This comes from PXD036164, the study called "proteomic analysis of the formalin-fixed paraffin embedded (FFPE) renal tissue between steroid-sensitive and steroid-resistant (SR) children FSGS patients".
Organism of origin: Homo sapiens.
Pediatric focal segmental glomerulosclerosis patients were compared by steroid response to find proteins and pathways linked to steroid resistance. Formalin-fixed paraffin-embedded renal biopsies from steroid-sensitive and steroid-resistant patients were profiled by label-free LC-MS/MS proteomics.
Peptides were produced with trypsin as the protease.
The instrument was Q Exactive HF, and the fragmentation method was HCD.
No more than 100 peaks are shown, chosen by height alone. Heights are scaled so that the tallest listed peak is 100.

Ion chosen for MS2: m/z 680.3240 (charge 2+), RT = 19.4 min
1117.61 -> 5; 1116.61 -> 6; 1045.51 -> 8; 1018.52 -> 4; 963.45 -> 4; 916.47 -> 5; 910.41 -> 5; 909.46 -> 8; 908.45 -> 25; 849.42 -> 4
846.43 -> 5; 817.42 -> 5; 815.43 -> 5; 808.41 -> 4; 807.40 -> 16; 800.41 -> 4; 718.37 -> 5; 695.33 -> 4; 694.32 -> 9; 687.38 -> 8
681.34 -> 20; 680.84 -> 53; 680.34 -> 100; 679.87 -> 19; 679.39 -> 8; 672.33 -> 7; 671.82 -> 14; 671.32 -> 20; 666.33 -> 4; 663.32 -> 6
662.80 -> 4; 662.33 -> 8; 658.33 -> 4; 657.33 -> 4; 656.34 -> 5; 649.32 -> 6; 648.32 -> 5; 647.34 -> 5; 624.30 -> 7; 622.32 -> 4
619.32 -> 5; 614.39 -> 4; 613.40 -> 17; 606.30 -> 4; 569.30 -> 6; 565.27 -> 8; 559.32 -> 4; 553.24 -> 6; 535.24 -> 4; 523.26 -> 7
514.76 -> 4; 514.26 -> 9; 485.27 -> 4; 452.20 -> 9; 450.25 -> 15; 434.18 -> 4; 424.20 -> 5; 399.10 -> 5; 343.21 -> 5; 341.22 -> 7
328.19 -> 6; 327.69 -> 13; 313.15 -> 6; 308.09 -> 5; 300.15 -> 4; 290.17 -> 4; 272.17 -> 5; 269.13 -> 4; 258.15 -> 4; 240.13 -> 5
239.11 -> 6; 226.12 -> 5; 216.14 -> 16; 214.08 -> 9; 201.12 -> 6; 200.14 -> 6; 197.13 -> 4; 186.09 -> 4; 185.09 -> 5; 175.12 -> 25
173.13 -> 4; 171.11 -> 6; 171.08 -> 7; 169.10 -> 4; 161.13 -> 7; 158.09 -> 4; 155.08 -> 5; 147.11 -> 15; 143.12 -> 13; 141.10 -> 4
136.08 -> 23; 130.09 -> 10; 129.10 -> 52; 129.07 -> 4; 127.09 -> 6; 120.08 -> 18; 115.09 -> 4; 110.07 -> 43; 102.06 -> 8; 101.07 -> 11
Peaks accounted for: 175.12 is y1 | 450.25 is y3 | 565.27 is y4 | 694.32 is y5 | 807.40 is y6 | 908.45 is y7 | 1045.51 is y8 | 523.26 is y8²⁺ | 214.08 is b2 | 452.20 is b4 | 553.24 is b5 | 666.33 is b6 | 910.41 is b8 | 158.09 is y1-NH3 | 514.26 is y8-H2O²⁺ | 434.18 is b4-H2O | 535.24 is b5-H2O | 648.32 is b6-H2O | 186.09 is a2 | 671.32 is p-H2O²⁺ | 101.07 is immonium Q | 102.06 is immonium E | 110.07 is immonium H | 120.08 is immonium F | 514.76 is y8-H2O²⁺+i | 671.82 is p-H2O²⁺+i | 672.33 is p-H2O²⁺+2i | 808.41 is y6+i | 909.46 is y7+i
What it could be: {"(+27.99)-GQTHTLEDFQR": 0.85, "something unlisted": 0.15}
Theoretical neutral mass: 1358.6215 Da | Share of listed intensity explained: 33% | Measured neutral mass: 1358.633 Da